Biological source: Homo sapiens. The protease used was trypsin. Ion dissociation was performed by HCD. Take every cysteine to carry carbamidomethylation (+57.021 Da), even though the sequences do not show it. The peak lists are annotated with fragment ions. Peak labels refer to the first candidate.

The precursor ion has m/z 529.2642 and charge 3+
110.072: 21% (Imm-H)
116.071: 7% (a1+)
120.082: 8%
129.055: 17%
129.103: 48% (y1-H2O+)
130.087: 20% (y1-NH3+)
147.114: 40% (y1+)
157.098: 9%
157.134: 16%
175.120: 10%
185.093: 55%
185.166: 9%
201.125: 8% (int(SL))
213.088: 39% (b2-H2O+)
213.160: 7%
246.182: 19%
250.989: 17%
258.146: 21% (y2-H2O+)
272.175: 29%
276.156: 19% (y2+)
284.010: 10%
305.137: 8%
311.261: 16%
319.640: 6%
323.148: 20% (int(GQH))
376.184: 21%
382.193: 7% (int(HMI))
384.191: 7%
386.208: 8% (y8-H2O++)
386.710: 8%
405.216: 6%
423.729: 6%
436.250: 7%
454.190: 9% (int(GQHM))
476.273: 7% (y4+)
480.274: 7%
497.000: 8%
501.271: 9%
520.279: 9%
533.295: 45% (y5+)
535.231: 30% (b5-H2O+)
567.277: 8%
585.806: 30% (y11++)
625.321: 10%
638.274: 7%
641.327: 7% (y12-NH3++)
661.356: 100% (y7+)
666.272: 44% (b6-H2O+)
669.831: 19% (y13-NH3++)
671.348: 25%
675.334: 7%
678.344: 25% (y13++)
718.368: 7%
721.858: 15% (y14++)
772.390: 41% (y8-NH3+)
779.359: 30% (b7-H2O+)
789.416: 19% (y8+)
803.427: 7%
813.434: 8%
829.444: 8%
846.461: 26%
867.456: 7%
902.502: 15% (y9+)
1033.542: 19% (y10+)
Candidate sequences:
1. (ac)-TSGQHMIQGAGSLEK [very high, 99%]
PTMs: acetylation on the N-terminus
Calculated mass: 1584.7566 Da
Cleavages seen: 11 of 14
Taxon: Homo sapiens
Measured neutral mass: 1584.771 Da
Stretches of unproven order: G3-Q4, G9-A10, S12-L13